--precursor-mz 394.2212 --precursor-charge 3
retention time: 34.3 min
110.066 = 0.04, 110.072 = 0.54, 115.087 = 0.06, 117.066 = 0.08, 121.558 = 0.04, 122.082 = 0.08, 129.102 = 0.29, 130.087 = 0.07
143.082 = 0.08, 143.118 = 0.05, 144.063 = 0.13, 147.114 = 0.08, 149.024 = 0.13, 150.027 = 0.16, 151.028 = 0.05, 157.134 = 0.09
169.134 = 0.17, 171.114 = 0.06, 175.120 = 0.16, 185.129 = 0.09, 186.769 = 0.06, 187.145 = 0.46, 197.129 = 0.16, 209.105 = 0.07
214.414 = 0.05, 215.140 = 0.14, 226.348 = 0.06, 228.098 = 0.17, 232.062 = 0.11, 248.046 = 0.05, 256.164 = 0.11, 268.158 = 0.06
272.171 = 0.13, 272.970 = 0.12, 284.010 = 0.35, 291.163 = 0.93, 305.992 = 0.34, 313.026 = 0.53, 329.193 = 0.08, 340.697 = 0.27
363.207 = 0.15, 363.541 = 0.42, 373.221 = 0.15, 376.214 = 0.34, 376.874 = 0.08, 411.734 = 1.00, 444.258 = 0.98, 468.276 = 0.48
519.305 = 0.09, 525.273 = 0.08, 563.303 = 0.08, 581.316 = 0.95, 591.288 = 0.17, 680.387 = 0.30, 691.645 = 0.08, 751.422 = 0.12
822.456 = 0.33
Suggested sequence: GSTLAAVHATPR
Conf.: almost certain
Formula: C50H85N17O16 | Error: +4.9 ppm | Cleavages seen: 9 of 11 | Species: Homo sapiens | Neutral mass: 1179.642 Da | Residues whose order the peaks leave open: G1-T3
Peak identities: 110.072 (imm H) | 115.087 (int. AA-CO) | 117.066 (a2) | 143.082 (int. AA) | 143.118 (int. AV-CO) | 157.134 (int. LA-CO) | 171.114 (int. AV) | 175.120 (y1) | 185.129 (int. LA) | 187.145 (int. TL-CO) | 197.129 (int. TL-H2O) | 209.105 (int. HA) | 215.140 (int. TL) | 228.098 (b3-H2O) | 256.164 (int. LAA) | 272.171 (y2) | 291.163 (y5²⁺) | 340.697 (y6²⁺) | 373.221 (y3) | 376.214 (y7²⁺) | 411.734 (y8²⁺) | 444.258 (y4) | 468.276 (y9²⁺) | 563.303 (y5-H2O) | 581.316 (y5) | 680.387 (y6) | 751.422 (y7) | 822.456 (y8)

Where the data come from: The sample analysed here came from Homo sapiens. The peptide ions were fragmented by HCD.